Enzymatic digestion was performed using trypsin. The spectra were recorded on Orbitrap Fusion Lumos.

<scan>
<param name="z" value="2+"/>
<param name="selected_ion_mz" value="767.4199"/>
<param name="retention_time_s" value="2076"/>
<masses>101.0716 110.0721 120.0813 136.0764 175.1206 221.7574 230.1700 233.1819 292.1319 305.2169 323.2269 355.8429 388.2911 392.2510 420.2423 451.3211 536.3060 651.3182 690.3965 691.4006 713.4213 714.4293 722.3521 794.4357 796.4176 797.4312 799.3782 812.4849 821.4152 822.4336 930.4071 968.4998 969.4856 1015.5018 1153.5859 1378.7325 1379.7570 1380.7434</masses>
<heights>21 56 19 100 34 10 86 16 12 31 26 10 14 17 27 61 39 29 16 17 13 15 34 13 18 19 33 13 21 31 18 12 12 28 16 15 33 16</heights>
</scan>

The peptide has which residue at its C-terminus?
The residue is lysine (K).

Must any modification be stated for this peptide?
Yes, the peptide is modified: a TMTpro tag on the N-terminus, carbamidomethylation on C2 and a TMTpro tag on K8.

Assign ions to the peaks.
451.3211 = y1 +K[TMTpro], 713.4213 = y3 +FD, 812.4849 = y4 +V, 420.2423 = b1 +[TMTpro]-D, 651.3182 = b3 +C[Carbamidomethyl]A, 722.3521 = b4 +A, 821.4152 = b5 +V, 968.4998 = b6 +F, 392.2510 = a1, 120.0813 = F immonium, 305.2169 = tag ion

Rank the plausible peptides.
[TMTpro]-DC[Carbamidomethyl]AAVFDK[TMTpro], very high, 99%

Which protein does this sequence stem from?
BTB/POZ domain-containing protein 17 (Btbd17, Q9DB72), residues 111 to 118.

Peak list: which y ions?
y1, y3 and y4.

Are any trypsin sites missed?
Zero.